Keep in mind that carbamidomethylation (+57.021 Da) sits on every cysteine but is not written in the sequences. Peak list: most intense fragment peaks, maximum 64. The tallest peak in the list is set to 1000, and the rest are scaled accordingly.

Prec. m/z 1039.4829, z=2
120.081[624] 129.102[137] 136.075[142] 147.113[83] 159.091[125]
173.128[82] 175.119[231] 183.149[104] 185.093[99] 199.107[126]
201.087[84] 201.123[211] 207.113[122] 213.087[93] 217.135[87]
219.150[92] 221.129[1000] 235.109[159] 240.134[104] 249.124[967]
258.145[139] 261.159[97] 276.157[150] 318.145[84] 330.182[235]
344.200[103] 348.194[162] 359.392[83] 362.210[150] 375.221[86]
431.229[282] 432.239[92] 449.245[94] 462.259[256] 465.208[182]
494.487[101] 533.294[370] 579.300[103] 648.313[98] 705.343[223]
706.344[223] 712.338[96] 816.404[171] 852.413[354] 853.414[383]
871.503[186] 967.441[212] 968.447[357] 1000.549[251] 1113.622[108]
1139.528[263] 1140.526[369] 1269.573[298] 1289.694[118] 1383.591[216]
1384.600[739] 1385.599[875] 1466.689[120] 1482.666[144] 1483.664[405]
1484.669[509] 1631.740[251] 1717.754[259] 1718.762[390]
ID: TFLSFVDETADFGDASVEK
Assignment confidence: almost certain, 99%
Mods: none
Theoretical neutral mass: 2076.9528 Da
Error: -0.7 ppm
From protein: histone acetyltransferase (GCN5B, S8F3V2)
Protein positions: 453-471
Organism: Toxoplasma gondii
Neutral mass: 2076.951 Da
Residues whose order the peaks leave open: T1-F2, D7-E8, T9-A10
Fragment matches:
120.081: immonium F
129.102: y1-H2O
147.113: y1
221.129: a2
249.124: b2
258.145: y2-H2O
276.157: y2
330.182: int. FLS-H2O
344.200: b3-H2O
348.194: int. FLS
362.210: b3
375.221: y3
431.229: b4-H2O
449.245: b4
462.259: y4
533.294: y5
648.313: y6
705.343: y7
852.413: y8
853.414: y8 13C
967.441: y9
1139.528: y11
1140.526: y11 13C
1383.591: y13
1482.666: y14

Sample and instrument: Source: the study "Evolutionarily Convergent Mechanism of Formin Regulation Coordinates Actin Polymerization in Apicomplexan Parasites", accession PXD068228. The sample was taken from Toxoplasma gondii ME49. Recorded for this sample: strain: ME49; extract: in-gel tryptic digest. The proteins underwent trypsin digestion. Tandem mass spectra were obtained on Orbitrap Eclipse.